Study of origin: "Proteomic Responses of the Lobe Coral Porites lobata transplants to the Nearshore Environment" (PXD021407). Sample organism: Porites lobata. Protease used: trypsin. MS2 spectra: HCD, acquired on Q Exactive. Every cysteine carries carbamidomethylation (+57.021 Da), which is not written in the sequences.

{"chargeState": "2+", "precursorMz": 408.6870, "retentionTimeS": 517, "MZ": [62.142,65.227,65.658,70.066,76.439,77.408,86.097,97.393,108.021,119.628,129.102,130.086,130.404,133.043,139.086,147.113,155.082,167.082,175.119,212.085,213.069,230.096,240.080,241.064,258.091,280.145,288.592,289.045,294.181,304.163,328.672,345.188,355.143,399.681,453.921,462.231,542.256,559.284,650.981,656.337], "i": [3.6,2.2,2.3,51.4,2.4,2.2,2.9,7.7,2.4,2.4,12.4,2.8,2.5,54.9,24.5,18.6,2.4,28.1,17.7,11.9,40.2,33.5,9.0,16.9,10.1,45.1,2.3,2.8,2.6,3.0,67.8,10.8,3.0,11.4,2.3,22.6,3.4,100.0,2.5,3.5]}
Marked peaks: 175.119: y1, 304.163: y2, 462.231: y4, 559.284: y5, 280.145: y5 2+, 656.337: y6, 328.672: y6 2+, 258.091: b2, 355.143: b3, 542.256: y5-NH3, 240.080: b2-H2O, 133.043: a1, 230.096: a2, 399.681: p-H2O 2+, 155.082: internal PG, 70.066: imm(P)
Interpretation: CPPGTER
Confidence: 0.98
Formula: C32H53N11O12S | Theoretical neutral mass: 815.3596 Da | Intensity explained: 68% | Cleavages seen: 5 of 6 | Organism: Porites lobata | Observed mass: 815.359 Da | Order not shown by the fragments: G4-T5